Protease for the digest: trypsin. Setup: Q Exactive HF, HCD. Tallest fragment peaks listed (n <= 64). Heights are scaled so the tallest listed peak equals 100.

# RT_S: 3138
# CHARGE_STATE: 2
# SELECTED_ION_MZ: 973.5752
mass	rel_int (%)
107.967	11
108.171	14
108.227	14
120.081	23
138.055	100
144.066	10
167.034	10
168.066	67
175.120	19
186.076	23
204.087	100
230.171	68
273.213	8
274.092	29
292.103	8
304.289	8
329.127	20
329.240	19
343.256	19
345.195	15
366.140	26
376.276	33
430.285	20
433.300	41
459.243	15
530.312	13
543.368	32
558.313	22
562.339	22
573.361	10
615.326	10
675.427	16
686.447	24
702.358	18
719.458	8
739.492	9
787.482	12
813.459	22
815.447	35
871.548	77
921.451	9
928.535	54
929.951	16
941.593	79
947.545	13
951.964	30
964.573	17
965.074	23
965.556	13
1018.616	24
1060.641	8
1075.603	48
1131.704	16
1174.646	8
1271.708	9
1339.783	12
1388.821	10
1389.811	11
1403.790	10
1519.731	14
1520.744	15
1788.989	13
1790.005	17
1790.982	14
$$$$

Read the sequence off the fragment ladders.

Precursor m/z 973.5752, charge 2+, neutral mass 1945.136 Da.

y series, reading in from the C-terminus, initial value water plus a proton (19.018):
y1 376.276: +357.258 = K(+229.16)
y2 433.300: +57.024 = G
y3 562.339: +129.039 = E
y4 675.427: +113.088 = L/I
y6 871.548: +196.121 = a gap (could be P + V, in either order)
y7 1018.616: +147.068 = F
y8 1131.704: +113.088 = L/I
What is left from the last y ion to MH+: 814.44 = a gap, not read here

Series: b; read from: N-terminus; start: a proton (1.007):
b1 345.195: +344.188 = D with the terminal +229.16
b2 459.243: +114.048 = N
b3 558.313: +99.070 = V
b4 615.326: +57.013 = G
b5 702.358: +87.032 = S
b6 815.447: +113.089 = L/I
b7 928.535: +113.088 = L/I
b8 1075.603: +147.068 = F
b10 1271.708: +196.105 = a gap (could be P + V, in either order)

The steps fix [TMT6plex]-DNVGSLLF[196.105 Da]LEGK[TMT6plex], where a mass stands for residues that they leave open. Any L could be I.

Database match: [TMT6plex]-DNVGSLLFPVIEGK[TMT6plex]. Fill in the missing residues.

196.105: PV, 196.121 by calculation
Calculated mass 1945.129 Da; observed 1945.136 Da.

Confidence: near certain
Annotation: 376.276 = y1, 433.300 = y2, 562.339 = y3, 675.427 = y4, 871.548 = y6, 1018.616 = y7, 1131.704 = y8, 1388.821 = y11, 345.195 = b1, 459.243 = b2, 558.313 = b3, 615.326 = b4, 702.358 = b5, 815.447 = b6, 928.535 = b7, 1075.603 = b8, 1271.708 = b10, 530.312 = a3, 964.573 = precursor-H2O 2+, 965.074 = precursor-NH3 2+, 120.081 = imm. F, 230.171 = intact tag